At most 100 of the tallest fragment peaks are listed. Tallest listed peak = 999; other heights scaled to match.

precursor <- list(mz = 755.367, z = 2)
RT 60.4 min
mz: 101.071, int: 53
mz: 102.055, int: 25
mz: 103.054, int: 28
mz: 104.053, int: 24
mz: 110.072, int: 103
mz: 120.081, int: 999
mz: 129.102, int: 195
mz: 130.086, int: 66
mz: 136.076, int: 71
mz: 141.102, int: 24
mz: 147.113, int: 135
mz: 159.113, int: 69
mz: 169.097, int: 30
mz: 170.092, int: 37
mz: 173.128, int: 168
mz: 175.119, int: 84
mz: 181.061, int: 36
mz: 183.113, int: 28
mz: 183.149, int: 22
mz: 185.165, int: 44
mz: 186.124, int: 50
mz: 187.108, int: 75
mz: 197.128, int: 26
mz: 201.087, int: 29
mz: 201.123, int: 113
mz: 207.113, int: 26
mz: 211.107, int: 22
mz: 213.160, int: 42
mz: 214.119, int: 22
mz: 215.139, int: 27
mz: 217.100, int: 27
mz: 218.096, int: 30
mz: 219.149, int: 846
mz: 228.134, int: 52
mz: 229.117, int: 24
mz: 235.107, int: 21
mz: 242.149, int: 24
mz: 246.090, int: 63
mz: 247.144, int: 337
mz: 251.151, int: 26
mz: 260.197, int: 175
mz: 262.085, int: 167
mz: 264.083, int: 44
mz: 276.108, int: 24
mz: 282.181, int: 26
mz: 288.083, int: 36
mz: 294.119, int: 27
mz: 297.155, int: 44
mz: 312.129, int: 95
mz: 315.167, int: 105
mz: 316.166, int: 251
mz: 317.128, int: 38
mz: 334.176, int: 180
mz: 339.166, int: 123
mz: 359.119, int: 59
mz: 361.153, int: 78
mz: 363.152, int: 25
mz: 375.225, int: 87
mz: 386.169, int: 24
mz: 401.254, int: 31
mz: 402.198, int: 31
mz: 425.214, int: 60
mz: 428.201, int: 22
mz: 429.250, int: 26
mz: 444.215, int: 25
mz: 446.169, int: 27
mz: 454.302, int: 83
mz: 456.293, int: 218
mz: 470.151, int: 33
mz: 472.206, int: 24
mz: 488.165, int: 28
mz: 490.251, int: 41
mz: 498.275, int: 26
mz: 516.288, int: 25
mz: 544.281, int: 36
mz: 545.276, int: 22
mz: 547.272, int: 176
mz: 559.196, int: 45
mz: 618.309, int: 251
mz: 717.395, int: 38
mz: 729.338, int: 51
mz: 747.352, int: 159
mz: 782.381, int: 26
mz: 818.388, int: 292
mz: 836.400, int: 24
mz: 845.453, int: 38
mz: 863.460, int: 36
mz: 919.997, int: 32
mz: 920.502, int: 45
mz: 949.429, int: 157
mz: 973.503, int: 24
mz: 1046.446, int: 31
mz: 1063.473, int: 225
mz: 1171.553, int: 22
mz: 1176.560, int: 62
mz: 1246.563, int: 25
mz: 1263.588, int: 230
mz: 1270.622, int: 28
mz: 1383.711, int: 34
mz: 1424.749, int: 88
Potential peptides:
  FVSLNMAEAGDDLK (confidence 99%)
Modified residues: none
Molecular formula: C65H104N16O23S
Theoretical neutral mass: 1508.7181 Da
Bond coverage: 12 of 13
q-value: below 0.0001
Order not fixed by the main ion series: F1-V2
What each peak is: 102.055 (imm(E)), 104.053 (imm(M)), 120.081 (imm(F)), 129.102 (y1-H2O), 130.086 (y1-NH3), 147.113 (y1), 159.113 (internal-VS-CO), 169.097 (internal-VS-H2O), 173.128 (internal-SL-CO), 183.113 (internal-SL-H2O), 187.108 (internal-VS), 201.087 (internal-AE), 201.123 (internal-SL), 218.096 (internal-NM-CO), 219.149 (a2), 228.134 (internal-LN), 229.117 (internal-DL), 246.090 (internal-NM), 247.144 (b2), 260.197 (y2), 288.083 (internal-GDD), 297.155 (internal-SLN-H2O), 315.167 (internal-SLN), 316.166 (b3-H2O), 317.128 (internal-NMA), 334.176 (b3), 359.119 (internal-AGDD), 375.225 (y3), 429.250 (b4-H2O), 446.169 (internal-NMAE), 490.251 (y4), 544.281 (b5-NH3), 547.272 (y5), 618.309 (y6), 729.338 (y7-H2O), 747.352 (y7), 818.388 (y8), 949.429 (y9), 1046.446 (y10-NH3), 1063.473 (y10), 1176.560 (y11), 1246.563 (y12-NH3), 1263.588 (y12)

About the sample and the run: Taxon: Drosophila melanogaster. For digestion, trypsin was used. Spectra were acquired by HCD fragmentation; the instrument was Q Exactive.